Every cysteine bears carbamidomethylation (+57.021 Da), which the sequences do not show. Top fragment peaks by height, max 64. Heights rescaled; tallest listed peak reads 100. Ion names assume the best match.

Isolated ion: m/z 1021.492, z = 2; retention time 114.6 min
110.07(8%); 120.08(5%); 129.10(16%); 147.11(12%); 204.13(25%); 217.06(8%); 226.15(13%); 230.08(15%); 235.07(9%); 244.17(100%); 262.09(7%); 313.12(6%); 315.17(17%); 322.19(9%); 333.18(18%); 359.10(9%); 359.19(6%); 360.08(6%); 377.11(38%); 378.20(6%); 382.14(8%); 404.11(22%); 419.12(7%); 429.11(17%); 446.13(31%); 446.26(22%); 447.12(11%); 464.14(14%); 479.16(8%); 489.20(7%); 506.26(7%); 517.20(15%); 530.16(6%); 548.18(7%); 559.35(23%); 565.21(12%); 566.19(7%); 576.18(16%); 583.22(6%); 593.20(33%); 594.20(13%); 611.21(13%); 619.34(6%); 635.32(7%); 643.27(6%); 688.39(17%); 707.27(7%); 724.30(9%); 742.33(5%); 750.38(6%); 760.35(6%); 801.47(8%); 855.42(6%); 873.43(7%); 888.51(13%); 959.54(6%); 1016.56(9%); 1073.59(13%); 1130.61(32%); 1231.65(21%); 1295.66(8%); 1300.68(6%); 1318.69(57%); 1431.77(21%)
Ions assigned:
y1	147.11
y2	204.13
y3	333.18
y4	446.26
y5	559.35
y6	688.39
y7	801.47
y8	888.51
y9	959.54
y10	1016.56
y11	1073.59
y12	1130.61
y13	1231.65
y14	1318.69
y15	1431.77
b2	230.08
b3	377.11
b4	464.14
b5	611.21
b6	724.30
y1-H2O	129.10
y3-H2O	315.17
y14-H2O	1300.68
b3-CH4SO	313.12
b3-H2O	359.10
b3-NH3	360.08
b4-H2O	446.13
b4-NH3	447.12
b5-H2O	593.20
b6-NH3	707.27
a5	583.22
M[Oxidation]S-H2O internal	217.06
M[Oxidation]S internal	235.07
NM[Oxidation] internal	262.09
ISTG internal	359.19
M[Oxidation]SF internal	382.14
imm. F	120.08
First choice: DNM[Oxidation]SFISTGGGASLELLEGK
Probability correct: 0.99
Competing matches: nothing close
Molecular formula: C86H140N22O33S
Calculated monoisotopic mass: 2040.9674 Da
Bonds covered: 18 of 19
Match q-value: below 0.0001
Source protein: Phosphoglycerate kinase (pgk, A0AAI8MM31)
Stretches of unproven order: D1-N2

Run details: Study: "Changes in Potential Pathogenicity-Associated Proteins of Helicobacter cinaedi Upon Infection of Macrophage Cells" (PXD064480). Biological source: Helicobacter cinaedi CCUG 18818 = ATCC BAA-847. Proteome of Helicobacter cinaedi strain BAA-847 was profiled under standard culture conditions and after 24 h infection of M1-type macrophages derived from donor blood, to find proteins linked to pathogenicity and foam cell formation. Experimental condition: strain: ATCC BAA-847. Peptides were generated by digestion with trypsin. Instrument: Q Exactive HF.